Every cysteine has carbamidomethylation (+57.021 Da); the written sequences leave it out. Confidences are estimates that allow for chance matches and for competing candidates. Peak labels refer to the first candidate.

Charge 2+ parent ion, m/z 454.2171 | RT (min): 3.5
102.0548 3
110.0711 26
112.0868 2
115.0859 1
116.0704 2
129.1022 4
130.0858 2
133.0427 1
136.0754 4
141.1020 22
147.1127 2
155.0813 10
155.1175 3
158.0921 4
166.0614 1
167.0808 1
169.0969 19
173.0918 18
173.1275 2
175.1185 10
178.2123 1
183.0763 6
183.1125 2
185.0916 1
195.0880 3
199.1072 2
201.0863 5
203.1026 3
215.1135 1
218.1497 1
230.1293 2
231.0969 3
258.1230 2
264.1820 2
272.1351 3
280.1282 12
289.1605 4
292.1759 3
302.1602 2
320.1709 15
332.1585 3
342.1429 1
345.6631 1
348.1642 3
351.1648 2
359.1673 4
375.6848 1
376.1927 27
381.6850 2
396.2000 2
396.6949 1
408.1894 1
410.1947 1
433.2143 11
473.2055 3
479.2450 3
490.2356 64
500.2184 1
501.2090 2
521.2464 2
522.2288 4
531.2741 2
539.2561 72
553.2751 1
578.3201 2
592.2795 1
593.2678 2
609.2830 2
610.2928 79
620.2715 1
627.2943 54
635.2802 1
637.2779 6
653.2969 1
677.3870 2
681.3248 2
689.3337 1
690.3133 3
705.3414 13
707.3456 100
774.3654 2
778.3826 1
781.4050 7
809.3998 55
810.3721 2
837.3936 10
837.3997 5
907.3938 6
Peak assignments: 175.1185: y1, 289.1605: y2, 376.1927: y3, 539.2561: y4, 610.2928: y5, 707.3456: y6, 778.3826: y7, 201.0863: b2, 158.0921: y1-NH3, 272.1351: y2-NH3, 359.1673: y3-NH3, 521.2464: y4-H2O, 522.2288: y4-NH3, 592.2795: y5-H2O, 593.2678: y5-NH3, 689.3337: y6-H2O, 690.3133: y6-NH3, 345.6631: y6-NH3(2+), 183.0763: b2-H2O, 280.1282: b3-H2O, 351.1648: b4-H2O, 102.0548: a1, 173.0918: a2, 141.1020: int. AP-CO, 169.0969: int. AP, 332.1585: int. PAY, 112.0868: immonium R-NH3, 136.0754: immonium Y
Assignment: EAPAYSNR
Reliability: confident
Molecular formula: C38H58N12O14
Precursor error: +0.1 ppm
Cleavages seen: 7 of 7
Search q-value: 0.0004

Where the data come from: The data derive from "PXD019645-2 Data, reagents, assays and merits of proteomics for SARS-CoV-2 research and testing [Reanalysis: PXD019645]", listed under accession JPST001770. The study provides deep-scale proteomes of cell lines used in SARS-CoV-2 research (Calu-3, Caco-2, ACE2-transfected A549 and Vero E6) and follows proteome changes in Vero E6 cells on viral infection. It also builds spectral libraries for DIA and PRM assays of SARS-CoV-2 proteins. Proteins were subjected to digestion with trypsin. The measurements were made on Orbitrap Fusion Lumos.